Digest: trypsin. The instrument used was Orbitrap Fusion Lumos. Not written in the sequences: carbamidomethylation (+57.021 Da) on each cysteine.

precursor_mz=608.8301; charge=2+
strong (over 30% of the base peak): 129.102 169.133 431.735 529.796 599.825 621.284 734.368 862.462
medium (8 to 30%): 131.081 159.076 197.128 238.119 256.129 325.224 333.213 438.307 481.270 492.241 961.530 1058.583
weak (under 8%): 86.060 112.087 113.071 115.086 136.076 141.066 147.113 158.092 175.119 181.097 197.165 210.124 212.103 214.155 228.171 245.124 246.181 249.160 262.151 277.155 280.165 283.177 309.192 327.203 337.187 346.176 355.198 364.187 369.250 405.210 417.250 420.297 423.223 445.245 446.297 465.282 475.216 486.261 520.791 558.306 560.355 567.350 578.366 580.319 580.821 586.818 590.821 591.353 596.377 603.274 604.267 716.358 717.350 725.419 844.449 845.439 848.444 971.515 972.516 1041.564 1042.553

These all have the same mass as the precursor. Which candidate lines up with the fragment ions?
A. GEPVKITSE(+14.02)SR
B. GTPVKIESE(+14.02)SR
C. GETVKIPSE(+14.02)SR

Answer: B, GTPVKIESE(+14.02)SR.

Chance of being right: 90%
Fragment assignments:
mz,ion
175.119,y1
262.151,y2
405.210,y3
492.241,y4
621.284,y5
734.368,y6
862.462,y7
431.735,y7^2
961.530,y8
481.270,y8^2
1058.583,y9
529.796,y9^2
580.319,y10^2
159.076,b2
256.129,b3
355.198,b4
596.377,b6
725.419,b7
158.092,y1-NH3
245.124,y2-NH3
475.216,y4-NH3
603.274,y5-H2O
716.358,y6-H2O
844.449,y7-H2O
845.439,y7-NH3
423.223,y7-NH3^2
1041.564,y9-NH3
520.791,y9-H2O^2
141.066,b2-H2O
238.119,b3-H2O
337.187,b4-H2O
465.282,b5-H2O
578.366,b6-H2O
131.081,a2
327.203,a4
599.825,prec-H2O^2
169.133,internal PV-CO
197.128,internal PV
228.171,internal VK
325.224,internal PVK
438.307,internal PVKI
567.350,internal PVKIE
112.087,R-NH3 immonium
580.821,y10^2 M+1